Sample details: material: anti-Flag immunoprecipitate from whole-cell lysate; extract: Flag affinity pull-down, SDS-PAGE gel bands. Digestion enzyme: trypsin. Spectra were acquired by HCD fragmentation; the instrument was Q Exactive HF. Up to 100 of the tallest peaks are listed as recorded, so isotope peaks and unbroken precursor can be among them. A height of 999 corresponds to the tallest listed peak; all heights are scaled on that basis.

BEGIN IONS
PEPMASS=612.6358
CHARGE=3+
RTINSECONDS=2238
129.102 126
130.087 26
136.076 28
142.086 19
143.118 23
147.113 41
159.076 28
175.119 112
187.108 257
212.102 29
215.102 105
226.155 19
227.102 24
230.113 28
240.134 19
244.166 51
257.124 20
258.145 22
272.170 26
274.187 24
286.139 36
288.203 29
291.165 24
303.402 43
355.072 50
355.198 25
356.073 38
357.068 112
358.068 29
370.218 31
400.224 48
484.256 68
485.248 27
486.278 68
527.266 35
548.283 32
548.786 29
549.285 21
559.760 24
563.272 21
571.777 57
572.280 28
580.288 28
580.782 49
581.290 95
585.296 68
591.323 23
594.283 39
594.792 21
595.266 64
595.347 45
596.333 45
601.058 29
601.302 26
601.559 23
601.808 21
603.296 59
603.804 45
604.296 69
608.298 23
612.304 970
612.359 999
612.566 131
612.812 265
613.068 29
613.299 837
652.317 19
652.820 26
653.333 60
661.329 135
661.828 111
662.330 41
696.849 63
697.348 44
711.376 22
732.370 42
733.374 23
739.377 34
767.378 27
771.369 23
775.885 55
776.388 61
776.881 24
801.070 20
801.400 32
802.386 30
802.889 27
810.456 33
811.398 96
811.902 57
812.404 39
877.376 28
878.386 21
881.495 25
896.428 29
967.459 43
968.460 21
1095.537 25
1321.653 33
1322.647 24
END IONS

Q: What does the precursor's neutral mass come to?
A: Mass (neutral) 1834.886 Da, computed as (m/z − 1.00728) × 3.

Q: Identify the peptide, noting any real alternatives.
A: DVASAAPEKAENPAGHGSK
Assignment confidence: 99%

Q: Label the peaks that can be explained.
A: 147.113 y1, 291.165 y3, 485.248 y5, 653.333 y7, 767.378 y8, 896.428 y9, 967.459 y10, 1095.537 y11, 548.283 y11++, 1321.653 y13, 661.329 y13++, 696.849 y14++, 732.370 y15++, 775.885 y16++, 811.398 y17++, 215.102 b2, 286.139 b3, 129.102 y1-H2O, 130.087 y1-NH3, 604.296 y12-NH3++, 652.317 y13-H2O++, 652.820 y13-NH3++, 802.386 y17-H2O++, 594.283 b7-H2O, 187.108 a2, 258.145 a3, 212.102 internal ASA-H2O, 230.113 internal ASA, 240.134 internal AAP, 355.198 internal PEK, 548.786 y11++ iso1, 549.285 y11++ iso2, 661.828 y13++ iso1, 662.330 y13++ iso2, 697.348 y14++ iso1, 776.388 y16++ iso1, 802.889 y17-H2O++ iso1, 811.902 y17++ iso1, 812.404 y17++ iso2, 968.460 y10 iso1, 1322.647 y13 iso1

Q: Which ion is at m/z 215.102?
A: m/z 215.102 = b2; the first 2 residues (DV), charge 1+.

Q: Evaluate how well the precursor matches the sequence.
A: Computed m/z 612.6343, giving +2.5 ppm error.

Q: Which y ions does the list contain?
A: y1, y3, y5, y7, y8, y9, y10, y11, y13, y14, y15, y16 and y17.

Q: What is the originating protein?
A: Polymerase delta-interacting protein 2 (POLDIP2, Q9Y2S7), residues 106 to 124.